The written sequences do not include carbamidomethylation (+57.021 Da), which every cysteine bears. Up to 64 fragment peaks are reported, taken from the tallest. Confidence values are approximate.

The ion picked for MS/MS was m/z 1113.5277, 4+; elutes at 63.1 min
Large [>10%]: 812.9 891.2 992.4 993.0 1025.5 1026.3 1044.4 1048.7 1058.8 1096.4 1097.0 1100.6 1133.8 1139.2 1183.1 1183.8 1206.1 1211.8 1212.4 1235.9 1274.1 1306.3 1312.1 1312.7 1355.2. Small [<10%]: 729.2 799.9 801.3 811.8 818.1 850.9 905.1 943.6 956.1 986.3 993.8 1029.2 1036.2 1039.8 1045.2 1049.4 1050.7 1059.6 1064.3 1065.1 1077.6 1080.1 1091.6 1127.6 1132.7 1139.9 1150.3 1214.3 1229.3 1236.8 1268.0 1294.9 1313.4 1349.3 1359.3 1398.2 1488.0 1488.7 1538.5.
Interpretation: EMQENDASMQNVVFDYLHATAFQGTPLAQAVEGPSENVRR selected as M+1
How sure: 70%
Close rivals: EMQENDASMQNVVFDYLHATAFQ[+0.9840]GTPLAQAVEGPSENVRR (5%)
Ion assignments under the best match: {"891.2": "y17++", "1064.3": "y20++", "1150.3": "y22++", "1488.0": "y27++", "992.4": "y27+++", "1096.4": "y30+++", "1139.2": "y31+++", "1211.8": "y33+++", "1274.1": "y35+++", "729.2": "b6-H2O", "801.3": "b7-NH3", "1025.5": "y28+++ or y9-H2O"}

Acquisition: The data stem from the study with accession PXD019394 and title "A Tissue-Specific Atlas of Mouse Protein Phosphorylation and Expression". The sample material stems from Mus musculus. Experimental condition: run type: fraction series; material: testis; extract: phosphopeptides, SCX-IMAC enrichment; fraction: 11. Proteolysis: trypsin. The instrument in this experiment was LTQ Orbitrap; ions were fragmented by CID. Fragment masses are of low resolution, good to about 0.5 m/z.